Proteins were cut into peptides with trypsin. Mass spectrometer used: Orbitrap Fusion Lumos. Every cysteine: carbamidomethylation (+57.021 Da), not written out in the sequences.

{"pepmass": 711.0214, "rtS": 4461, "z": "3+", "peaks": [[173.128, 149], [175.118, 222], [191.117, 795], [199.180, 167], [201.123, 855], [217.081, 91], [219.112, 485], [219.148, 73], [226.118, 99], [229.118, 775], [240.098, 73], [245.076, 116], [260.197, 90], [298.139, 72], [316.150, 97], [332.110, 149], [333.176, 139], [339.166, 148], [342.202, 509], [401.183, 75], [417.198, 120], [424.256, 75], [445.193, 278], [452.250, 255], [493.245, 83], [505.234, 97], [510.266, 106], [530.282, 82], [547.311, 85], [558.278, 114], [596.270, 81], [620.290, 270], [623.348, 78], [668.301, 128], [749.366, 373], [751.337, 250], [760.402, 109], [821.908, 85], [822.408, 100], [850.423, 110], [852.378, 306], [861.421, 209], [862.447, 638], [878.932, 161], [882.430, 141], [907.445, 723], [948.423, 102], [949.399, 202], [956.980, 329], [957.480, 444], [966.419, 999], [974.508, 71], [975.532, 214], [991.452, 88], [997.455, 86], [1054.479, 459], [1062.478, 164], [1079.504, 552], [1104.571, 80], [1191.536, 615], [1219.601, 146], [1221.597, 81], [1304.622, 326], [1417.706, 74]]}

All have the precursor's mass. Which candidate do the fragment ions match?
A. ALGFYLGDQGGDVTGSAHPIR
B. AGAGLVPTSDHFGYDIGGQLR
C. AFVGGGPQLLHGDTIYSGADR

It is C, AFVGGGPQLLHGDTIYSGADR. Matched b and y ions by option: 2 for A, 1 for B and 16 for C.

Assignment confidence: 99%
Fragment annotation: 175.118 = y1, 505.234 = y5, 668.301 = y6, 882.430 = y8, 997.455 = y9, 1054.479 = y10, 1191.536 = y11, 596.270 = y11²⁺, 1304.622 = y12, 1417.706 = y13, 821.908 = y15²⁺, 850.423 = y16²⁺, 878.932 = y17²⁺, 907.445 = y18²⁺, 956.980 = y19²⁺, 219.112 = b2, 191.117 = a2, 822.408 = y15²⁺+i, 957.480 = y19²⁺+i
Probable second peptide in the scan: ISDEILSDTIGEK [z=2] - 201.123 = b2, 316.150 = b3, 333.176 = y3, 445.193 = b4, 547.311 = y5, 558.278 = b5, 749.366 = y7, 862.447 = y8, 975.532 = y9, 1104.571 = y10, 1219.601 = y11